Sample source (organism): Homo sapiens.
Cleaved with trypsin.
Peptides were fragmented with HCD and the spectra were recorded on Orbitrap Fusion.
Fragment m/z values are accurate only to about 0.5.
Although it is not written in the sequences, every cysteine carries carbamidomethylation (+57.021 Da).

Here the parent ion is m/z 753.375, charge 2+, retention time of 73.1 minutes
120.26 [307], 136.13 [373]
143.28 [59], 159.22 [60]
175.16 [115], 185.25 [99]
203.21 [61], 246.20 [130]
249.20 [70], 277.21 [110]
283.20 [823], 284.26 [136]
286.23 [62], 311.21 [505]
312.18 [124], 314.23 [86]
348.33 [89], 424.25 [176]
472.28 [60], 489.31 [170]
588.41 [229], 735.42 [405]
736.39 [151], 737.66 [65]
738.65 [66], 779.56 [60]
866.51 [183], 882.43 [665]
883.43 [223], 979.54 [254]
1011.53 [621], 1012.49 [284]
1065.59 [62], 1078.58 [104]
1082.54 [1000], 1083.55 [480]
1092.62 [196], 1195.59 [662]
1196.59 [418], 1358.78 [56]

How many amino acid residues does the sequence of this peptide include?
Peptide length = 12 residues.

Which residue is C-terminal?
Arginine, symbol R.

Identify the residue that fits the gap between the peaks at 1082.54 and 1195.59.
With a residue mass of 113.08, leucine or isoleucine (L/I) matches the gap of 113.05.

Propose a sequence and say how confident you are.
FYLAEFFVNEAR (99%)

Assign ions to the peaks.
136.13 imm. Y, 175.16 y1, 246.20 y2, 283.20 a2, 311.21 b2, 424.25 b3, 472.28 y4-NH3, 489.31 y4, 588.41 y5, 735.42 y6, 736.39 y6 isotope, 882.43 y7, 883.43 y7 isotope, 1011.53 y8, 1012.49 y8 isotope, 1065.59 y9-NH3, 1082.54 y9, 1083.55 y9 isotope, 1195.59 y10, 1196.59 y10 isotope, 1358.78 y11

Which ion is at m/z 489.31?
The peak at m/z 489.31 comes from y4, that is, the last 4 residues (NEAR), charge 1+.

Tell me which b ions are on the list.
b2 and b3.